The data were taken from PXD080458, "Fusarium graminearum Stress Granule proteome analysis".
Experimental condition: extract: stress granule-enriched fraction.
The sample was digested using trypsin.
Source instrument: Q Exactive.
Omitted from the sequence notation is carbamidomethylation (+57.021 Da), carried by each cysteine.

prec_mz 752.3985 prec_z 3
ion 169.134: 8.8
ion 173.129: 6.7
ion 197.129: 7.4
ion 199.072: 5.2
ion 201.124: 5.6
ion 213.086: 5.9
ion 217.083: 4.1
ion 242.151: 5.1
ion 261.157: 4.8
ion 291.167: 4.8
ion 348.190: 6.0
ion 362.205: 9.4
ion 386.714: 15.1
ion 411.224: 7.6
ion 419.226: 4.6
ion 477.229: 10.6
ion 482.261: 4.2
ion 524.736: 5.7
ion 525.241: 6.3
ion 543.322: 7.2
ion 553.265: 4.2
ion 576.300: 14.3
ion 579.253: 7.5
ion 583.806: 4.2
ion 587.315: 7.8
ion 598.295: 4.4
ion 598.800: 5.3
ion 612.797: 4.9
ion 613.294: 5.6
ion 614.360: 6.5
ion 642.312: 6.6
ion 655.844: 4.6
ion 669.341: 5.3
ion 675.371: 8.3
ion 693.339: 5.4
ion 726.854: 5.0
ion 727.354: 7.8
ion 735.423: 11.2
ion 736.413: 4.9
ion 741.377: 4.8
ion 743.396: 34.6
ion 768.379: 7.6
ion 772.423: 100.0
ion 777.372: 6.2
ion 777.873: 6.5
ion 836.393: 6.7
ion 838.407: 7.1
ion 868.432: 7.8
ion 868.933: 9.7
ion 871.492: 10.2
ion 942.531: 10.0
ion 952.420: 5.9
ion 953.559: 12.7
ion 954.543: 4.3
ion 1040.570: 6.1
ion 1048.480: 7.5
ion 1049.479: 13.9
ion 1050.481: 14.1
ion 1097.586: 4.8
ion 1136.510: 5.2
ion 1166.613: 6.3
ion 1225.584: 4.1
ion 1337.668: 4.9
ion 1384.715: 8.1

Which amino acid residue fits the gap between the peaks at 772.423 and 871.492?
Spacing 99.069 -> valine (V), residue mass 99.068.

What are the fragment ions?
169.13 (int. VP-CO), 173.13 (int. TV-CO), 197.13 (int. VP), 199.07 (int. SE-H2O), 201.12 (int. TV), 217.08 (int. SE), 291.17 (y_3), 362.21 (y_4), 386.71 (y_8 2+), 411.22 (int. AEPL), 477.23 (y_5), 482.26 (int. PVVDA), 543.32 (b_5), 576.30 (y_6), 583.81 (b_12-H2O 2+), 614.36 (b_6), 675.37 (y_7), 743.40 (b_7), 772.42 (y_8), 871.49 (y_9), 942.53 (y_10), 1040.57 (b_10), 1097.59 (b_11), 1166.61 (b_12-H2O), 1384.72 (b_14)

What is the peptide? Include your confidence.
KTVDVAEPLSGSEAVPVVDASGK, 0.99

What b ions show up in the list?
b5, b6, b7, b10, b11 and b14.

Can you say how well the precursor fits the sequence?
The m/z calculates to 752.3970, so the error is +2.0 ppm.